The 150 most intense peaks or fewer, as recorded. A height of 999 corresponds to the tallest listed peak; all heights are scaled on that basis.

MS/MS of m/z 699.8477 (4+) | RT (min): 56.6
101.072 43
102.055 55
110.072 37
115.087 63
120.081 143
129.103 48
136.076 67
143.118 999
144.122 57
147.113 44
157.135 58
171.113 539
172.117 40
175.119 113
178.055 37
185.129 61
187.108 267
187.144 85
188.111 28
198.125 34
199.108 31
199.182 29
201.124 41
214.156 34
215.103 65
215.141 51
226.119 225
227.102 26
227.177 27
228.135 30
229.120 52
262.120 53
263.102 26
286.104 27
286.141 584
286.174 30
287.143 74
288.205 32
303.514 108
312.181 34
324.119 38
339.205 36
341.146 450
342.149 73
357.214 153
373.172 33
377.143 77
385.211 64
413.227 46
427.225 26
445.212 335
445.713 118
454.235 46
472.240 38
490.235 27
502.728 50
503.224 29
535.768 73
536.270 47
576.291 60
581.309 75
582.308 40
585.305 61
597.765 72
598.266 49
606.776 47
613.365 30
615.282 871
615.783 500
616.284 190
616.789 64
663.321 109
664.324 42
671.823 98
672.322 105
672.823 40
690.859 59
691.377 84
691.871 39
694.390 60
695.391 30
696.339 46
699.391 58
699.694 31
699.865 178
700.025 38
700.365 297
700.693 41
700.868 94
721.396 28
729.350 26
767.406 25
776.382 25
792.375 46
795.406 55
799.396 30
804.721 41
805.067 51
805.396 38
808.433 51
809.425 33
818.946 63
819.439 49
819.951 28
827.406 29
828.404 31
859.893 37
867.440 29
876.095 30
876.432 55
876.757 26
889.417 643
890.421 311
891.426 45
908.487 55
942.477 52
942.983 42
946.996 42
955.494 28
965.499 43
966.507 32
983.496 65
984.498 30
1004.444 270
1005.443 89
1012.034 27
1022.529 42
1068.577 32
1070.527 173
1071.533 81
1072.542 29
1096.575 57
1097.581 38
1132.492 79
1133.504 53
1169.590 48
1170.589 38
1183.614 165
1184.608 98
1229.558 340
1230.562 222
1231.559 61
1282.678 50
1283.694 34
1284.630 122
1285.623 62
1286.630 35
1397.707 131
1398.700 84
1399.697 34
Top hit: GLDVSGVTHVINFDLPQDPESYTHR (prob. 0.99)
Molecular formula: C123H186N34O41 | Theoretical neutral mass: 2795.3515 Da | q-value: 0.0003 | Protein: DEAD/DEAH box helicase (KB449_08100, A0ABT6TF54)
Fragment matches: 101.072 Q immonium; 102.055 E immonium; 110.072 H immonium; 120.081 F immonium; 136.076 Y immonium; 143.118 a2; 144.122 a2 M+1; 171.113 b2; 172.117 b2 M+1; 175.119 y1; 187.108 internal VS; 188.111 internal VS M+1; 198.125 internal PQ-CO; 199.108 internal PE-CO; 201.124 internal VT; 215.103 internal DV; 226.119 internal PQ; 227.102 internal PE; 228.135 internal IN; 229.120 internal LD; 262.120 internal NF; 263.102 internal FD; 286.141 b3; 287.143 b3 M+1; 312.181 y2; 339.205 internal LPQ; 341.146 internal PQD; 342.149 internal PQD M+1; 357.214 a4; 385.211 b4; 413.227 y3; 445.212 y7++; 445.713 y7++ M+1; 454.235 b5-H2O; 472.240 b5; 502.728 y8++; 576.291 y4; 606.776 y10-NH3++; 615.282 y10++; 615.783 y10++ M+1; 616.284 y10++ M+2; 616.789 y10++ M+3; 663.321 y5; 664.324 y5 M+1; 671.823 y11++; 672.322 y11++ M+1; 672.823 y11++ M+2; 804.721 y21+++; 859.893 y14++; 876.095 y23+++; 876.432 y23+++ M+1; 889.417 y7; 890.421 y7 M+1; 891.426 y7 M+2; 965.499 b10; 966.507 b10 M+1; 1004.444 y8; 1005.443 y8 M+1; 1132.492 y9; 1133.504 y9 M+1; 1229.558 y10; 1230.562 y10 M+1; 1231.559 y10 M+2

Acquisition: Species: Cohnella sp. The sample: strain: 56 VKM B-36720; genome: JAZDQE000000000; material: culture supernatant (secretome); extract: in-gel tryptic digest. The peptides result from digestion with trypsin. Setup: Q Exactive HF, HCD.